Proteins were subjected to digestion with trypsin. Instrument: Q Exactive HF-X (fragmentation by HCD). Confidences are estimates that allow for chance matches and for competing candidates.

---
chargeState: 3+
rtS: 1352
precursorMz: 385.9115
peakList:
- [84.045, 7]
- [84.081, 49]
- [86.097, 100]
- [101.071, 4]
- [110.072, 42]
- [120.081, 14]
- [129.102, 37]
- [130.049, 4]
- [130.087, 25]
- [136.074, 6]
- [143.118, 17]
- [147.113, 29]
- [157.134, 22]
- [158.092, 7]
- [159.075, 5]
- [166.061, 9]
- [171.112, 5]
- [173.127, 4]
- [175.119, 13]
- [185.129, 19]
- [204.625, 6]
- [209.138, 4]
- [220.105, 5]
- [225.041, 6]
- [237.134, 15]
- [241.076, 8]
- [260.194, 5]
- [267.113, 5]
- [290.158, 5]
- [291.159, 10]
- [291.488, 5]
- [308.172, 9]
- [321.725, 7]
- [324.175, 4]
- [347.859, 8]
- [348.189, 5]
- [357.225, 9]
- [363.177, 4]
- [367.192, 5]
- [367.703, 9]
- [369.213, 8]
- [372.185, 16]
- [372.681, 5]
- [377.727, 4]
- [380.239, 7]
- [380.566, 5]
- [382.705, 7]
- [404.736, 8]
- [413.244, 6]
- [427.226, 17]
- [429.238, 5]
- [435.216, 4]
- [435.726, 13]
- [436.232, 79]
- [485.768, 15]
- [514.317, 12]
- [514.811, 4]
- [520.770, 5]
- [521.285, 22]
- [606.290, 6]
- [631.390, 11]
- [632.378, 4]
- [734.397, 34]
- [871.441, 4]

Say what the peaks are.
y1 +K = 147.113, y2 +I = 260.194, y9²⁺ = 514.317, b6²⁺ = 377.727, b7²⁺ +A = 413.244, y1-H2O = 129.102, y1-NH3 = 130.087, b6-NH3²⁺ = 369.213, b7-NH3²⁺ = 404.736, precursor-NH3³⁺ = 380.239, immonium E-H2O = 84.045, immonium K-NH3 = 84.081, immonium L/I = 86.097, immonium Q = 101.071

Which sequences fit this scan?
KVREIQAAIK
ID confidence: 99%

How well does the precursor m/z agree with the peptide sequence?
Compared with the calculated m/z (385.9118), the error amounts to -0.8 ppm.

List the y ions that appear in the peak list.
y1, y2 and y9.

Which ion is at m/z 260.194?
For m/z 260.194, the assignment is y2: the last 2 residues (IK), charge 1+.

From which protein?
TEA domain family member 1 (Tead1, F6QIG2), residues 101 to 110.